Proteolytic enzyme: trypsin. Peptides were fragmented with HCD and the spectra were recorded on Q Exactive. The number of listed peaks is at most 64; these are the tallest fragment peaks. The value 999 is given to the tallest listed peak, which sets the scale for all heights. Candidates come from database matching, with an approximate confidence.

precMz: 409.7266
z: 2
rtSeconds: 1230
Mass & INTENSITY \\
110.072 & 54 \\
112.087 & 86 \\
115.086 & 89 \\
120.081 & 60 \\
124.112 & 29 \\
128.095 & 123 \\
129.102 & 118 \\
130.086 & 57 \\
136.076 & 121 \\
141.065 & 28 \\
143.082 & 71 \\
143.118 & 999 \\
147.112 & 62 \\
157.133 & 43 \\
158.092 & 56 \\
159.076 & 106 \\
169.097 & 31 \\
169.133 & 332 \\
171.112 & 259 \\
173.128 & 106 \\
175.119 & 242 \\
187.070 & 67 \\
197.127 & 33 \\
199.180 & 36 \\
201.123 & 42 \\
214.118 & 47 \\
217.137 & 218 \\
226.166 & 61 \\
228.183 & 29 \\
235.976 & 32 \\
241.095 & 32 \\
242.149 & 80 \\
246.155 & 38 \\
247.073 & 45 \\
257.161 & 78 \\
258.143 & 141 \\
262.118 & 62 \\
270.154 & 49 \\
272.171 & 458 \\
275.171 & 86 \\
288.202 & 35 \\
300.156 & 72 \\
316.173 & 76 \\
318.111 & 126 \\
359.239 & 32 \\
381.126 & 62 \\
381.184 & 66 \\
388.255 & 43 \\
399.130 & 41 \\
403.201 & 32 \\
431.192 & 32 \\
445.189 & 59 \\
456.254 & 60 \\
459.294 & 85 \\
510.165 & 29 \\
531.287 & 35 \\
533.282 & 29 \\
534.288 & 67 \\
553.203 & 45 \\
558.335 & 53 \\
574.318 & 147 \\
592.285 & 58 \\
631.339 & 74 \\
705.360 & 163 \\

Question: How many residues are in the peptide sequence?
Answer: Length: 7 residues.

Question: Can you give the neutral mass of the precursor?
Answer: Take the m/z, subtract 1.00728, multiply what remains by 2, and you get 817.439 Da.

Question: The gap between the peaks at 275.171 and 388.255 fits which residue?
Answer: The two peaks differ by 113.084; this matches leucine or isoleucine (L/I), residue mass 113.084.

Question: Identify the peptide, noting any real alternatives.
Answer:
- IMDALQK (98%)

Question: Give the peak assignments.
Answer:
129.102	y1-H2O+
130.086	y1-NH3+
147.112	y1+
217.137	a2+
257.161	y2-H2O+
258.143	y2-NH3+
275.171	y2+
388.255	y3+
403.201	a4+
431.192	b4+
459.294	y4+
574.318	y5+
705.360	y6+

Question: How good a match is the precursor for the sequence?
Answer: Calculation gives m/z 409.7257, hence an error of +2.3 ppm.

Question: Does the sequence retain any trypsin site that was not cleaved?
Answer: No.

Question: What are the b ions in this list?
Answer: b4.